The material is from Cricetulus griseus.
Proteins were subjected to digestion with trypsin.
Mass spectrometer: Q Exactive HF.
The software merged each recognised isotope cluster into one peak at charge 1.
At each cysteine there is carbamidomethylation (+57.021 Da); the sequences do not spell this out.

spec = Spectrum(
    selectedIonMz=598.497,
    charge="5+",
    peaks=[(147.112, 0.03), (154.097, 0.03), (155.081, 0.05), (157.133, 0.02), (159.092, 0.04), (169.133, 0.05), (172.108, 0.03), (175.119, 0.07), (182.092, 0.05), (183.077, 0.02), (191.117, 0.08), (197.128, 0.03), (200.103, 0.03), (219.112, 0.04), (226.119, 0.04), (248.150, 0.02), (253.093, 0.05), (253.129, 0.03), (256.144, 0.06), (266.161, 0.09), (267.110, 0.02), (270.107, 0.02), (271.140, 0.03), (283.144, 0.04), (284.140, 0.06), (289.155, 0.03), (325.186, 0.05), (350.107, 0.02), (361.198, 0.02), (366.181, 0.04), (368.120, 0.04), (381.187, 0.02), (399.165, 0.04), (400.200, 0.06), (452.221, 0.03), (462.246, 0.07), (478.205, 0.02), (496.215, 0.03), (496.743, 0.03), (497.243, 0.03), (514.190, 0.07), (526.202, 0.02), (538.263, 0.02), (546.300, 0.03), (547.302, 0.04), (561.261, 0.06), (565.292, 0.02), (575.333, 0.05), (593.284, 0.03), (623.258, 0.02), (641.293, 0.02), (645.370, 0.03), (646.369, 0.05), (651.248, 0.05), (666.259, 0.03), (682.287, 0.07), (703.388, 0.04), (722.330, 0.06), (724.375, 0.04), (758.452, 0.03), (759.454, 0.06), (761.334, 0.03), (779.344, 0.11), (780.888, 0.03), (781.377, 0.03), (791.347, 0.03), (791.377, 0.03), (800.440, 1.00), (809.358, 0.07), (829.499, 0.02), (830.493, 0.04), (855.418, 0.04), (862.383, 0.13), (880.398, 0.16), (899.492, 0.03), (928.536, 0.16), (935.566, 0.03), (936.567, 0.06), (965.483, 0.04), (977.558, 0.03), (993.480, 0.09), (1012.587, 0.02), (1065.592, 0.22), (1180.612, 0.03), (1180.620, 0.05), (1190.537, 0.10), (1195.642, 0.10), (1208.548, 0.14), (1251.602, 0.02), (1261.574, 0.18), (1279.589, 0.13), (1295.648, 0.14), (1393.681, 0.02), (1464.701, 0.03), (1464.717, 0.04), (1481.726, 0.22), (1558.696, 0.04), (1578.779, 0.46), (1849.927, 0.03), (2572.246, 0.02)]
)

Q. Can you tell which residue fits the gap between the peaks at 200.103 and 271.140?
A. The separation is 71.037, consistent with alanine (A) at residue mass 71.037.

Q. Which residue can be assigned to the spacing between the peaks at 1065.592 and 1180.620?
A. With a residue mass of 115.027, aspartate (D) matches the gap of 115.028.

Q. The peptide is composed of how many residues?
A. 25 residues in total.

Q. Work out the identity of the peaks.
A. imm(W) at 159.092, internal-PV-CO at 169.133, a2 at 172.108, y1 at 175.119, b2-H2O at 182.092, b2-NH3 at 183.077, internal-AF-CO at 191.117, internal-PV at 197.128, b2 at 200.103, internal-AF at 219.112, internal-PQ at 226.119, internal-DH at 253.093, b3-H2O at 253.129, internal-PW-CO at 256.144, internal-HK at 266.161, internal-HE at 267.110, b3 at 271.140, internal-PW at 284.140, internal-PVQ at 325.186, y2 at 361.198, internal-DDH at 368.120, internal-DHK at 381.187, internal-PWD at 399.165, b4-H2O at 400.200, y3 at 462.246, internal-DDHK at 496.215, b9-H2O²⁺ at 496.743, b9-H2O²⁺ iso1 at 497.243, internal-PWDD at 514.190, b10-H2O²⁺ at 561.261, y4 at 575.333, internal-PVQMH at 593.284, internal-PWDDH at 651.248, y5 at 703.388, internal-PVQMHE at 722.330, b7-H2O at 724.375, internal-PWDDHK at 779.344, y12-H2O²⁺ at 780.888, y12-NH3²⁺ at 781.377, y6 at 800.440, b8-H2O at 855.418, y7 at 928.536, y8 at 1065.592, y9 at 1180.620, b11-H2O at 1208.548, b12-H2O at 1279.589, y10 at 1295.648, y11-NH3 at 1464.701, y11 at 1481.726, y12 at 1578.779, y15 at 1849.927

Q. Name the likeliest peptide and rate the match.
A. QAAFPVQMHESALPWDDHKPQITWR, 99%

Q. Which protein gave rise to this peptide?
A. Elongator complex protein 1 (Elp1, G3H9F5), residues 177 to 201.